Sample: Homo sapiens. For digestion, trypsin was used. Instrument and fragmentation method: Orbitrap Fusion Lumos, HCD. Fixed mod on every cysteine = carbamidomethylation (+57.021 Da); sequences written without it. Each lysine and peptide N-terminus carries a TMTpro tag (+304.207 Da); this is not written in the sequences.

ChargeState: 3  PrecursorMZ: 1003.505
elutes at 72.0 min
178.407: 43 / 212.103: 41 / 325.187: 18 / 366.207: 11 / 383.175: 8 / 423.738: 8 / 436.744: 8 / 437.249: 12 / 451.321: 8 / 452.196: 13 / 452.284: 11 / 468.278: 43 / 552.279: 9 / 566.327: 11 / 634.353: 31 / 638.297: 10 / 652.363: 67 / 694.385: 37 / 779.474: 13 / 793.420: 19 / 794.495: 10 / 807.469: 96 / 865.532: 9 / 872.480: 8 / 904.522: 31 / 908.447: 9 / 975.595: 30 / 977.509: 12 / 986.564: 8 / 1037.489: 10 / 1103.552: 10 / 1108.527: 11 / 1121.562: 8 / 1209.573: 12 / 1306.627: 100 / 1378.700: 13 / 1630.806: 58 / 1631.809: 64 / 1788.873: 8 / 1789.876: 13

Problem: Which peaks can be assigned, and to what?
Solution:
ion	m/z
int. PN	212.103
int. PNL	325.187
int. PPMG	383.175
y3	437.249
b1	468.278
b3-H2O	634.353
b3	652.363
y6	793.420
y7	908.447
b6	977.509
y8	1037.489
b8-H2O	1103.552
y9	1108.527
b8	1121.562
y10	1209.573
y11	1306.627
b11	1378.700
y14	1630.806
y14 13C	1631.809
y16	1788.873
y16 13C	1789.876

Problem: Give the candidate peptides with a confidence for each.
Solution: YPSPPMGSVSAPNLPTAEDNLEYVR [99%]

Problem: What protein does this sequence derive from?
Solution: Crk-like protein (CRKL, P46109), residues 105 to 129.